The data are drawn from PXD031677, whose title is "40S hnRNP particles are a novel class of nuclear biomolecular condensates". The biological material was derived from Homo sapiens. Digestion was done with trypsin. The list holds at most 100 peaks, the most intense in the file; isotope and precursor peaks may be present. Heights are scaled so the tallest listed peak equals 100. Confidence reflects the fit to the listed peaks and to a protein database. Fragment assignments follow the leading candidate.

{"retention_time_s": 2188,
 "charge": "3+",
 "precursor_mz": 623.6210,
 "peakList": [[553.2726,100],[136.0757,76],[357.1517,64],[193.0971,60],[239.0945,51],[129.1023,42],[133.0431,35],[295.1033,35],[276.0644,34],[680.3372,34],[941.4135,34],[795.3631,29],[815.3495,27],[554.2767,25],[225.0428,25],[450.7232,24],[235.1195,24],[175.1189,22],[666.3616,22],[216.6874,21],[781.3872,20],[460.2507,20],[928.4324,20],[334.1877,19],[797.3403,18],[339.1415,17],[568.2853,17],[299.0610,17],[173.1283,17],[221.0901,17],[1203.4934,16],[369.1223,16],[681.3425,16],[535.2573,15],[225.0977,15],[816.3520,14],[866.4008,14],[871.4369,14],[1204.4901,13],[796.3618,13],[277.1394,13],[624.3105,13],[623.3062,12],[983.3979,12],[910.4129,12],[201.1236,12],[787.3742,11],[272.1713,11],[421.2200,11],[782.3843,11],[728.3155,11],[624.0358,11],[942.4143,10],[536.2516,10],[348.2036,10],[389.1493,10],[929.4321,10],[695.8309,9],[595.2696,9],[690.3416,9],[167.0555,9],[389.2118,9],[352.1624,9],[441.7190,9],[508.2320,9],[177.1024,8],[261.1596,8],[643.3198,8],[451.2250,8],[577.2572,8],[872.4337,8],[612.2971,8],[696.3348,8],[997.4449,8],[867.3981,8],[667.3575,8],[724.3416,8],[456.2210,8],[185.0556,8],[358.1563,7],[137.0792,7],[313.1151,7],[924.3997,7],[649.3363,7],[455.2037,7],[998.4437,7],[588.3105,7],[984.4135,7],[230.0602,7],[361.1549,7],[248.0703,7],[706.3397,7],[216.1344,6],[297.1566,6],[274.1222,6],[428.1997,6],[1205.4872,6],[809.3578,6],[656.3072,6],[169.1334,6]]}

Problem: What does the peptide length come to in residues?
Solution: The peptide is 16 residues long.

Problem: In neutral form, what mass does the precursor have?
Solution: 1867.841 Da [(m/z − 1.00728) × 3].

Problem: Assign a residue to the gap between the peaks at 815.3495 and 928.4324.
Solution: A gap of 113.0829 fits leucine or isoleucine (L/I), residue mass 113.0841.

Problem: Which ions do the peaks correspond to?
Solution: imm C(cam) 133.0431, imm Y 136.0757, imm Y isotope 137.0792, internal SI-CO 173.1283, a2 193.0971, internal SI 201.1236, b2 221.0901, internal HS 225.0977, internal C[+57.0215]S-H2O 230.0602, internal PH 235.1195, internal C[+57.0215]S 248.0703, internal LC[+57.0215] 274.1222, internal C[+57.0215]D 276.0644, y5++ 277.1394, internal PVH 334.1877, y3-H2O 339.1415, internal PHL 348.2036, y3 357.1517, y3 isotope 358.1563, internal LC[+57.0215]S 361.1549, internal IC[+57.0215]D 389.1493, internal PVHS 421.2200, b4 455.2037, y4 456.2210, internal PHLC[+57.0215] 508.2320, y5-H2O 535.2573, y5-NH3 536.2516, y5 553.2726, y5 isotope 554.2767, b5 568.2853, y6-NH3 649.3363, y6 666.3616, b6 728.3155, y7 781.3872, y7 isotope 782.3843, b7-H2O 797.3403, b7 815.3495, b7 isotope 816.3520, b8-H2O 910.4129, b8 928.4324, b8 isotope 929.4321, y8 941.4135, y8 isotope 942.4143, b10 1203.4934, b10 isotope 1204.4901, b10 2nd isotope 1205.4872

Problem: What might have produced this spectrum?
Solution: GYPHLC[+57.0215]SIC[+57.0215]DLPVHSN (near certain)